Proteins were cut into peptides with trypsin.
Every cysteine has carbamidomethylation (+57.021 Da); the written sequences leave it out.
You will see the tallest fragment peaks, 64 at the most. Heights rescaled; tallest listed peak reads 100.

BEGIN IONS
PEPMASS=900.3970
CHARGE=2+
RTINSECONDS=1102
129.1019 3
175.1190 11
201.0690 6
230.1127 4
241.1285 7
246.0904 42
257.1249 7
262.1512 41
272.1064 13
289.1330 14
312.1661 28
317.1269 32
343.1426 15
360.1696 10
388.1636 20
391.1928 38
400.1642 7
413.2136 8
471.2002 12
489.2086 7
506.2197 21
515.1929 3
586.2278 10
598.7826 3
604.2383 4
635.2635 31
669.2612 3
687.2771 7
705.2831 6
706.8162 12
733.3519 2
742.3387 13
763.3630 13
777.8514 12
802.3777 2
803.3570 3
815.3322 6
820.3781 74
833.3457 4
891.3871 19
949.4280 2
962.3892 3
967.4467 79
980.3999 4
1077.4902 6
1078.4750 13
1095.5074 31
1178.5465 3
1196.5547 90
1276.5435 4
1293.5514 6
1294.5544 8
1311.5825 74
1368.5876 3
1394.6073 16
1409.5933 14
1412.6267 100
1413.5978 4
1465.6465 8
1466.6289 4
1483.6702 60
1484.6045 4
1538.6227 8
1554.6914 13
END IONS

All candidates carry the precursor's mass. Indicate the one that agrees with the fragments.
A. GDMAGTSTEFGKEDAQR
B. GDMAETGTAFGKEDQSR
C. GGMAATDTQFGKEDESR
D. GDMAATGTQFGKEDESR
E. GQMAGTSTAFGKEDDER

Choice C (GGMAATDTQFGKEDESR). Matches among the b and y ions: 1 for A, 3 for B, 29 for C, 18 for D and 7 for E.

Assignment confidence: almost certain
Ion assignments: 175.1190: y1+, 230.1127: int. TQ, 246.0904: b3+, 262.1512: y2+, 289.1330: a4+, 317.1269: b4+, 360.1696: a5+, 388.1636: b5+, 391.1928: y3+, 471.2002: b6-H2O+, 489.2086: b6+, 506.2197: y4+, 586.2278: b7-H2O+, 598.7826: y10++, 604.2383: b7+, 635.2635: y5+, 687.2771: b8-H2O+, 705.2831: b8+, 706.8162: y12++, 742.3387: y13++, 763.3630: y6+, 777.8514: y14++, 802.3777: y7-H2O+, 803.3570: y7-NH3+, 815.3322: b9-H2O+, 820.3781: y7+, 833.3457: b9+, 891.3871: prec-H2O++, 949.4280: y8-H2O+, 962.3892: b10-H2O+, 967.4467: y8+, 980.3999: b10+, 1077.4902: y9-H2O+, 1078.4750: y9-NH3+, 1095.5074: y9+, 1178.5465: y10-H2O+, 1196.5547: y10+, 1276.5435: b13-H2O+, 1293.5514: y11-H2O+, 1294.5544: b13+, 1311.5825: y11+, 1394.6073: y12-H2O+, 1409.5933: b14+, 1412.6267: y12+, 1465.6465: y13-H2O+, 1466.6289: y13-NH3+, 1483.6702: y13+, 1538.6227: b15+, 1554.6914: y14+